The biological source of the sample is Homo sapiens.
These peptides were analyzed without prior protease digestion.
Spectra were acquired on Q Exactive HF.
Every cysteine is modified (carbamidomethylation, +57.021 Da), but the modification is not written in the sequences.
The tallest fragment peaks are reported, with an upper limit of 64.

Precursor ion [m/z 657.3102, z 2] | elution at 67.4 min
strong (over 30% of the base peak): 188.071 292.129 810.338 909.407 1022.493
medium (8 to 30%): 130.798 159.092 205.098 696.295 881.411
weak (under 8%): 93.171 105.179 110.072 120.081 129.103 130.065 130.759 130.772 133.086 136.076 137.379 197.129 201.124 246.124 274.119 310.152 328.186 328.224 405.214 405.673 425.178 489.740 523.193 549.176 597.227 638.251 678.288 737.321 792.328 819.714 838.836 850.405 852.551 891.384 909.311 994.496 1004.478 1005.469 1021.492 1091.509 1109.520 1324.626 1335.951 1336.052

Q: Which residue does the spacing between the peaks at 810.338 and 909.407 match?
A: That is a gap of 99.069, so it matches valine (V) (residue mass 99.068).

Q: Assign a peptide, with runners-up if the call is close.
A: TAHDGDVNVISW
Confidence: firm

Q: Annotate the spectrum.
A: {"110.072": "Imm-H", "159.092": "Imm-W", "201.124": "internal-IS", "205.098": "y1", "274.119": "y2-H2O", "292.129": "y2", "310.152": "b3", "405.214": "y3", "405.673": "b8++", "425.178": "b4", "597.227": "b6", "678.288": "b7-H2O", "696.295": "b7", "792.328": "b8-H2O", "810.338": "b8", "881.411": "a9", "909.407": "b9", "994.496": "a10", "1004.478": "y9", "1005.469": "b10-NH3", "1022.493": "b10", "1091.509": "b11-H2O", "1109.520": "b11"}

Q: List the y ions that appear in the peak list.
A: y1, y2, y3 and y9.

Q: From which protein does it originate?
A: Glutamate-rich WD repeat-containing protein 1 (GRWD1, Q9BQ67), residues 305 to 316.

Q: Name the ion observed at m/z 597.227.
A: m/z 597.227 is b6: the first 6 residues (TAHDGD), charge 1+.